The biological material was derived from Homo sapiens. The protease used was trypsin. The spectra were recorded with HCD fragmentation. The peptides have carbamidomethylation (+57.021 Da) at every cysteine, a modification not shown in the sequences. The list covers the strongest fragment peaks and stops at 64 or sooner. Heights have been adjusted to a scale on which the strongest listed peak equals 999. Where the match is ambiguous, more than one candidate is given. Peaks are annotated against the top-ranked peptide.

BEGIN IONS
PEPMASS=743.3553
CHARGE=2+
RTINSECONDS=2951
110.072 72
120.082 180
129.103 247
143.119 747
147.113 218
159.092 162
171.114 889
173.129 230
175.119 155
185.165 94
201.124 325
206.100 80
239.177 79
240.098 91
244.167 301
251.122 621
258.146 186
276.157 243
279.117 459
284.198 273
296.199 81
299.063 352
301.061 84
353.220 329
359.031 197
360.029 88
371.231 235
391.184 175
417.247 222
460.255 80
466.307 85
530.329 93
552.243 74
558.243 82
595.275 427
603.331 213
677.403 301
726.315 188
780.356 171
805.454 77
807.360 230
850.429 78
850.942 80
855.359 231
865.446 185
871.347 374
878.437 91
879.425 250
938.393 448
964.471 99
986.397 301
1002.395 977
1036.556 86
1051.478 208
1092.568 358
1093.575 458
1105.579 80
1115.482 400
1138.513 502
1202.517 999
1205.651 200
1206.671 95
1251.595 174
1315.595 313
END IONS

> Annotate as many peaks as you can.
147.11 y1, 276.16 y2, 391.18 y3, 595.28 y5, 726.32 y6, 855.36 y7, 1002.40 y8, 1115.48 y9, 558.24 y9++, 1202.52 y10, 1315.60 y11, 171.11 b2, 284.20 b3, 371.23 b4, 129.10 y1-H2O, 258.15 y2-H2O, 938.39 y8-CH4SO, 1051.48 y9-CH4SO, 1138.51 y10-CH4SO, 1251.60 y11-CH4SO, 353.22 b4-H2O, 466.31 b5-H2O, 143.12 a2, 173.13 int. IS-CO, 201.12 int. IS, 120.08 imm(F)

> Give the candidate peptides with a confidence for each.
AVISLM(+15.99)EMGFDEK
Conf.: 98%

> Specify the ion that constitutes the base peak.
The ion at m/z 1202.517 is y10, corresponding to the last 10 residues (SLMEMGFDEK), charge 1+.